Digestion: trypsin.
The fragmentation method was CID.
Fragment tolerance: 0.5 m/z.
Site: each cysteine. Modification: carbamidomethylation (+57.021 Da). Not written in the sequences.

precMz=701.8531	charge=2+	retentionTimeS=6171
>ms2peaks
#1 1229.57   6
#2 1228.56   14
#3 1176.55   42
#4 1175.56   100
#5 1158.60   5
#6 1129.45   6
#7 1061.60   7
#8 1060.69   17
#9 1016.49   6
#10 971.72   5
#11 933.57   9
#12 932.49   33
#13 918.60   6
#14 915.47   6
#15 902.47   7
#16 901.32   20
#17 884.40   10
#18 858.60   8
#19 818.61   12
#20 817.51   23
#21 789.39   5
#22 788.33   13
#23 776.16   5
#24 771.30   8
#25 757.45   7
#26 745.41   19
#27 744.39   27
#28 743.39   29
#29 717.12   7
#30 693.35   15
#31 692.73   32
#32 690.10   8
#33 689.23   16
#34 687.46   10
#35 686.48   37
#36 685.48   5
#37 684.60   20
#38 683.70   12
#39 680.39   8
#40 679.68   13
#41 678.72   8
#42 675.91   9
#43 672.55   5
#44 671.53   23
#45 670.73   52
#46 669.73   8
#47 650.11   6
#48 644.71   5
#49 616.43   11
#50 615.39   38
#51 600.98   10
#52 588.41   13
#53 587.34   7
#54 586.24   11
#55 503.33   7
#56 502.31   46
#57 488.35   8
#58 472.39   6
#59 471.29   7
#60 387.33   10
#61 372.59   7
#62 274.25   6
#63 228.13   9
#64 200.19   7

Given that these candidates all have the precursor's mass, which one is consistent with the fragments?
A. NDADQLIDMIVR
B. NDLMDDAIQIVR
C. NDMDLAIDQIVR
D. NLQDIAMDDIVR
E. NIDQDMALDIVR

Which one? E, NIDQDMALDIVR.

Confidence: 0.99
Peak identities: 200.19 -> a2, 228.13 -> b2, 274.25 -> y2, 387.33 -> y3, 471.29 -> b4, 502.31 -> y4, 503.33 -> y4 iso1, 586.24 -> b5, 588.41 -> y10 2+, 615.39 -> y5, 616.43 -> y5 iso1, 686.48 -> y6, 687.46 -> y6 iso1, 692.73 -> precursor-H2O 2+, 771.30 -> b7-NH3, 788.33 -> b7, 789.39 -> b7 iso1, 817.51 -> y7, 818.61 -> y7 iso1, 884.40 -> b8-NH3, 901.32 -> b8, 902.47 -> b8 iso1, 915.47 -> y8-NH3, 932.49 -> y8, 933.57 -> y8 iso1, 1016.49 -> b9, 1060.69 -> y9, 1061.60 -> y9 iso1, 1129.45 -> b10, 1158.60 -> y10-NH3, 1175.56 -> y10, 1176.55 -> y10 iso1, 1228.56 -> b11, 1229.57 -> b11 iso1